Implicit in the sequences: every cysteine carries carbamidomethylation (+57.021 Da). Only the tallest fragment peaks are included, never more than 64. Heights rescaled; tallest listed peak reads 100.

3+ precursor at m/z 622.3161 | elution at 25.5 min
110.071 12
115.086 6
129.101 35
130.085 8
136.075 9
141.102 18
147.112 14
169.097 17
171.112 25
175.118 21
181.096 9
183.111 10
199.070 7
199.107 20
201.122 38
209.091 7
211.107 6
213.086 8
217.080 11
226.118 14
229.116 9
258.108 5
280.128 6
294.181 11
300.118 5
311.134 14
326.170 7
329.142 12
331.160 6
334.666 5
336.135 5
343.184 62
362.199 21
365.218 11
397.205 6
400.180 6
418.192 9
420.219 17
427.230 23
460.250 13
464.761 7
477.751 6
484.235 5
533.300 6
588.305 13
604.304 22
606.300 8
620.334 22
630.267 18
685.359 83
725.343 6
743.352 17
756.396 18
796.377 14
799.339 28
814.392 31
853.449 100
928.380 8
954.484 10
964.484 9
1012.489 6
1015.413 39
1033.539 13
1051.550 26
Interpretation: SDKSPDLAPTPAPQSTPR (high, 99%)
Chemical formula: C79H129N23O29; Cleavages seen: 12 of 17; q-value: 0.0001; Protein: Eukaryotic translation initiation factor 2A (EIF2A, Q9BY44); Residues: 503-520; Organism: Homo sapiens; Precursor neutral mass: 1863.926 Da; Order not shown by the fragments: S1-K3, P5-D6, S15-P17
Marked peaks:
110.071 12 unassigned
115.086 6 unassigned
129.101 35 unassigned
130.085 8 unassigned
136.075 9 unassigned
141.102 18 AP-CO internal
147.112 14 unassigned
169.097 17 AP internal
171.112 25 PT-CO internal
175.118 21 y1
181.096 9 PT-H2O internal
183.111 10 unassigned
199.070 7 unassigned
199.107 20 PT internal
201.122 38 DL-CO internal
209.091 7 unassigned
211.107 6 unassigned
213.086 8 PD internal
217.080 11 unassigned
226.118 14 PQ internal
229.116 9 DL internal
258.108 5 unassigned
280.128 6 unassigned
294.181 11 unassigned
300.118 5 SPD internal
311.134 14 unassigned
326.170 7 PDL internal
329.142 12 unassigned
331.160 6 b3
334.666 5 y6-NH3++
336.135 5 unassigned
343.184 62 y6++
362.199 21 unassigned
365.218 11 unassigned
397.205 6 PDLA internal
400.180 6 b4-H2O
418.192 9 b4
420.219 17 unassigned
427.230 23 y8++
460.250 13 y4
464.761 7 unassigned
477.751 6 y9++
484.235 5 unassigned
533.300 6 unassigned
588.305 13 y5
604.304 22 unassigned
606.300 8 unassigned
620.334 22 unassigned
630.267 18 b6
685.359 83 y6
725.343 6 b7-H2O
743.352 17 b7
756.396 18 y7
796.377 14 b8-H2O
799.339 28 unassigned
814.392 31 b8
853.449 100 y8
928.380 8 unassigned
954.484 10 unassigned
964.484 9 unassigned
1012.489 6 b10
1015.413 39 unassigned
1033.539 13 y10-H2O
1051.550 26 y10

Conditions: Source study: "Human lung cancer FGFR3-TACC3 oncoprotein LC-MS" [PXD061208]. The sample was taken from Homo sapiens. The study looks for interaction partners that may mediate oncogenesis driven by the FGFR3-TACC3 fusion in lung cancer. FLAG immunoprecipitates from A549 cells expressing FGFR3 or one of two FGFR3-TACC3 fusion variants (FTS, FTL) were analysed by label-free quantitative proteomics. Recorded for this sample: strain: A549; material: cell lysate immunoprecipitate; genotype: FGFR3 overexpression; extract: anti-FLAG immunoprecipitation. Enzyme used for proteolysis: trypsin. Mass spectrometer: Orbitrap Exploris 480. Fragmentation method: HCD.